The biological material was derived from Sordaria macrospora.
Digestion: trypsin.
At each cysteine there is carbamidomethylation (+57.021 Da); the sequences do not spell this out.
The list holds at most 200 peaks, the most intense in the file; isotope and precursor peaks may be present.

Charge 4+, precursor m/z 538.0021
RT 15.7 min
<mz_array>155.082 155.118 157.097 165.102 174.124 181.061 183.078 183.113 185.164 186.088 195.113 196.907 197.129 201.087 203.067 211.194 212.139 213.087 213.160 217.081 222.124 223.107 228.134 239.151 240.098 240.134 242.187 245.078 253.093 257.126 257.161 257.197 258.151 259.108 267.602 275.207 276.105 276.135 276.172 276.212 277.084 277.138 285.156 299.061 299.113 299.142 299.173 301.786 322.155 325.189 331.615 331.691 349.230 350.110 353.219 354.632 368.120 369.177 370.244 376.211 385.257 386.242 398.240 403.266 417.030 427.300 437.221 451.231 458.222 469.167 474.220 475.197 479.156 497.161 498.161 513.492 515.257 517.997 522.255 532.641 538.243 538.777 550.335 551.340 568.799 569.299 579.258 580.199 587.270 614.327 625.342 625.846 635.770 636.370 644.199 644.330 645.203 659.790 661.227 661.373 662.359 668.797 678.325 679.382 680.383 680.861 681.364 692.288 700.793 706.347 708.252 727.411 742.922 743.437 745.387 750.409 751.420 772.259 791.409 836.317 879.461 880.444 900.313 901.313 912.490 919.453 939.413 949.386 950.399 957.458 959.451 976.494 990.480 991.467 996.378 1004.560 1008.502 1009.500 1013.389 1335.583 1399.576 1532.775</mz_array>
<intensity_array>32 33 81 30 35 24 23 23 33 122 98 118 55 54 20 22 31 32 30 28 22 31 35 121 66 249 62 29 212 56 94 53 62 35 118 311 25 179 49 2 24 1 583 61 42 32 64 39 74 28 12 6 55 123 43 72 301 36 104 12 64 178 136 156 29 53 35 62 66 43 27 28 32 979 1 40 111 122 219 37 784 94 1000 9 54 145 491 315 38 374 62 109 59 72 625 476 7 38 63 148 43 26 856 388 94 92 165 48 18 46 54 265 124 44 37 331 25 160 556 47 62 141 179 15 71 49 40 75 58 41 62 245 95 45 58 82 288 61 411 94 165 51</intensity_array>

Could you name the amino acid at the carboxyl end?
K = lysine.

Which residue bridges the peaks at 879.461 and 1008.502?
The residue matching the gap of 129.041 is glutamate (E), residue mass 129.043.

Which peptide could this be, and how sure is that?
HDDEM[Oxidation]QQLKEEAEFQKK
Confidence: 0.99

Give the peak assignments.
m/z 275.207: y2
m/z 403.266: y3
m/z 550.335: y4
m/z 679.382: y5
m/z 750.409: y6
m/z 879.461: y7
m/z 1008.502: y8
m/z 568.799: y9++
m/z 625.342: y10++
m/z 253.093: b2
m/z 368.120: b3
m/z 497.161: b4
m/z 644.199: b5
m/z 772.259: b6
m/z 900.313: b7
m/z 1013.389: b8
m/z 635.770: b10++
m/z 1399.576: b11
m/z 257.197: y2-H2O
m/z 385.257: y3-H2O
m/z 386.242: y3-NH3
m/z 661.373: y5-H2O
m/z 662.359: y5-NH3
m/z 990.480: y8-H2O
m/z 991.467: y8-NH3
m/z 680.861: y11-NH3++
m/z 350.110: b3-H2O
m/z 479.156: b4-H2O
m/z 580.199: b5-CH4SO
m/z 708.252: b6-CH4SO
m/z 836.317: b7-CH4SO
m/z 996.378: b8-NH3
m/z 1335.583: b11-CH4SO
m/z 469.167: a4
m/z 183.078: int EA-H2O
m/z 201.087: int EA
m/z 217.081: int DE-CO
m/z 242.187: int LK
m/z 245.078: int DE
m/z 257.126: int QQ
m/z 257.161: int QK
m/z 276.135: int FQ
m/z 277.084: int EM[Oxidation]
m/z 370.244: int QLK
m/z 458.222: int KEEA
m/z 498.161: b4 isotope
m/z 551.340: y4 isotope
m/z 645.203: b5 isotope
m/z 680.383: y5 isotope
m/z 901.313: b7 isotope
m/z 1009.500: y8 isotope
Probable second peptide in the scan: VGQIVQEM[Oxidation]R/2 at m/z 538.28, with b2 157.097, b3 285.156, y2 322.155, b4 398.240, y4 579.258, y5 678.325, y6 791.409